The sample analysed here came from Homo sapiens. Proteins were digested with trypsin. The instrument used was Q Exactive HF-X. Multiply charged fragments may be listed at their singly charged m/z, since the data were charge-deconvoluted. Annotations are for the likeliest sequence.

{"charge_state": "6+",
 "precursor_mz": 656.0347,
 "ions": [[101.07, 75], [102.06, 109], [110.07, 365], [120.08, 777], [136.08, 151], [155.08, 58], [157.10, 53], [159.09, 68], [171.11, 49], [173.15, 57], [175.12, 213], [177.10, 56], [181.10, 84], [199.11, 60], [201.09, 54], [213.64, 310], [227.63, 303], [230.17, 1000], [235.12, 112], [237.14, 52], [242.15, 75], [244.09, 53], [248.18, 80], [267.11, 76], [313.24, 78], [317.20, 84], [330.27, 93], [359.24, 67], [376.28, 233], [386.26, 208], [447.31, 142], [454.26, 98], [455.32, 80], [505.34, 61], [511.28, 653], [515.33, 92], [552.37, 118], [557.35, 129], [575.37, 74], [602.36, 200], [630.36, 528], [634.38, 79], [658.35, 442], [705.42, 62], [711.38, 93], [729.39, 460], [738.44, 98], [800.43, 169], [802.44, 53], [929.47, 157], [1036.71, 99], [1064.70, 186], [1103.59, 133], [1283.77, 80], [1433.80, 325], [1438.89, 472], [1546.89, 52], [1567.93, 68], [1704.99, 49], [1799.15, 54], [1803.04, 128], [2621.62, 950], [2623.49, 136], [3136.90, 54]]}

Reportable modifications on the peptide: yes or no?
Yes, specifically a TMT 6/10/11-plex tag on the N-terminus, a TMT 6/10/11-plex tag on K9, a TMT 6/10/11-plex tag on K21 and a TMT 6/10/11-plex tag on K27.

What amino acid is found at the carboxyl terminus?
Residue: lysine (K).

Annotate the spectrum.
y1 +K[+229.1629]	376.28
y2 +A	447.31
y3 +Q	575.37
y4 +Y	738.44
y8	1438.89
y9 +E	1567.93
y10 +H	1704.99
b1 +[+229.1629]-S	317.20
b2 +H	454.26
b2^2	227.63
b3 +G	511.28
b4 +F	658.35
b5 +A	729.39
b6 +A	800.43
b7 +E	929.47
b9 +FK[+229.1629]	1433.80
b10 +L	1546.89
b5-18	711.38
a4	630.36
internal-GP	155.08
internal-AE	201.09
internal-PH	235.12
internal-DQ	244.09
internal-HE	267.11
internal-PK[+229.1629]	455.32
internal-FK[+229.1629]	505.34
internal-EFK[+229.1629]	634.38
internal-AEFK[+229.1629]	705.42
Q immonium	101.07
E immonium	102.06
H immonium	110.07
F immonium	120.08
Y immonium	136.08
cleaved tag	230.17

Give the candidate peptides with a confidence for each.
1) [+229.1629]-SHGFAAEFK[+229.1629]LVDQSGPPHEPK[+229.1629]FVYQAK[+229.1629]	99%

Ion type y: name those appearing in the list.
y1, y2, y3, y4, y8, y9 and y10.